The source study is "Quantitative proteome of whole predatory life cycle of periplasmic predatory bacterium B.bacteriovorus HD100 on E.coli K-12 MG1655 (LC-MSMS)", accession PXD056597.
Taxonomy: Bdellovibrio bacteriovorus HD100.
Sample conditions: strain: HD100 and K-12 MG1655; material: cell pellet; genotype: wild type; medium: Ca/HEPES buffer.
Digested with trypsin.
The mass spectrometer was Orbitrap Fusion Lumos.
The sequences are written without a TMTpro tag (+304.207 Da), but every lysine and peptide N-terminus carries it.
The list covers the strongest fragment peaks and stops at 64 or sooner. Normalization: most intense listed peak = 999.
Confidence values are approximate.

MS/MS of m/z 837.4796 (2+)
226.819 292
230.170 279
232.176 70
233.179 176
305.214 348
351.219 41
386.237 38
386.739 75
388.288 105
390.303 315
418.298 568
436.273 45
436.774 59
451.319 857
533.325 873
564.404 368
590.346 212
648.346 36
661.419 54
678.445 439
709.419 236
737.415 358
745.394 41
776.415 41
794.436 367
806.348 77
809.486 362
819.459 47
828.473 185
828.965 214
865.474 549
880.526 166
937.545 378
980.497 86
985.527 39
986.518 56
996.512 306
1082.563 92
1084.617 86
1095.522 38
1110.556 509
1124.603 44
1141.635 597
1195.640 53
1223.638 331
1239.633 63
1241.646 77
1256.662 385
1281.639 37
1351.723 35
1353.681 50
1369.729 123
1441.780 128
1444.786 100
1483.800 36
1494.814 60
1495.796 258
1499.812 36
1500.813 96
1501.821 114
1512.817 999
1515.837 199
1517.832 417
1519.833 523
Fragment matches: 451.319 -> y(1) +K, 564.404 -> y(2) +L, 678.445 -> y(3) +N, 809.486 -> y(4) +M, 880.526 -> y(5) +A, 937.545 -> y(6) +G, 1084.617 -> y(7) +F, 1141.635 -> y(8) +G, 1256.662 -> y(9) +D, 418.298 -> b(1) +I, 533.325 -> b(2) +D, 590.346 -> b(3) +G, 737.415 -> b(4) +F, 794.436 -> b(5) +G, 865.474 -> b(6) +A, 996.512 -> b(7) +M, 1110.556 -> b(8) +N, 1223.638 -> b(9) +L, 661.419 -> y(3)-NH3, 1124.603 -> y(8)-NH3, 1239.633 -> y(9)-NH3, 390.303 -> a(1), 709.419 -> a(4), 1082.563 -> a(8), 1195.640 -> a(9), 828.473 -> prec-H2O 2+, 828.965 -> prec-NH3 2+, 305.214 -> whole tag
Suggested sequence: IDGFGAMNLK - 0.99
Mods: only the fixed ones
Mass error: -1.3 ppm
Bonds covered: 9 of 9
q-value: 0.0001
Source protein: Alkylphosphonate utilization operon protein (phnA, Q6MJW4)
Location: 102-111
Organism: Bdellovibrio bacteriovorus
Precursor neutral mass: 1672.945 Da
Residues whose order the peaks leave open: none